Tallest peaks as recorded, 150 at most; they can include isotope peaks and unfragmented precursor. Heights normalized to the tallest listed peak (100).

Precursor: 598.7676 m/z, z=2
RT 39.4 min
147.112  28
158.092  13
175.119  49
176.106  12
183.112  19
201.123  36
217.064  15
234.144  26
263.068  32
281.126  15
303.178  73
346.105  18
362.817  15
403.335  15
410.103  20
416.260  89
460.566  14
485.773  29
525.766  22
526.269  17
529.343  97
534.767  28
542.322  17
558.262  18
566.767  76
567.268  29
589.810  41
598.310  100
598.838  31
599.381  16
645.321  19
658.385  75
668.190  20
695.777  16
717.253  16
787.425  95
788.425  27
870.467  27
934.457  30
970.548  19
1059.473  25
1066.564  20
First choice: M[+15.9949]DM[+15.9949]EEIIQR - 99%
Formula: C47H81N13O19S2 | Monoisotopic mass: 1195.5213 Da | Matched intensity: 55% | Cleavages seen: 7 of 8 | Protein: Polyadenylate-binding protein-interacting protein 1 (PAIP1, Q9H074) | Location: 340-348 | Precursor neutral mass: 1195.521 Da
Assignments: 158.092 is y1-NH3, 175.119 is y1, 263.068 is b2, 303.178 is y2, 346.105 is b3-CH4SO, 410.103 is b3, 416.260 is y3, 529.343 is y4, 566.767 is parent-CH4SO++, 567.268 is parent-CH4SO++ M+1, 658.385 is y5, 668.190 is b5, 787.425 is y6, 788.425 is y6 M+1, 870.467 is y7-CH4SO, 934.457 is y7

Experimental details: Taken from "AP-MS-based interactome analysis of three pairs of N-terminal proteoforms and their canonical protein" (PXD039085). The sample was sourced from Homo sapiens. Conditions of this sample: strain: HEK293T; material: cells (anti-FLAG pull-down from lysate); treatment: bait PAIP1-FLAG canonical (full-length). The proteins underwent trypsin digestion. Instrument used: Q Exactive HF. Fragmentation used: HCD.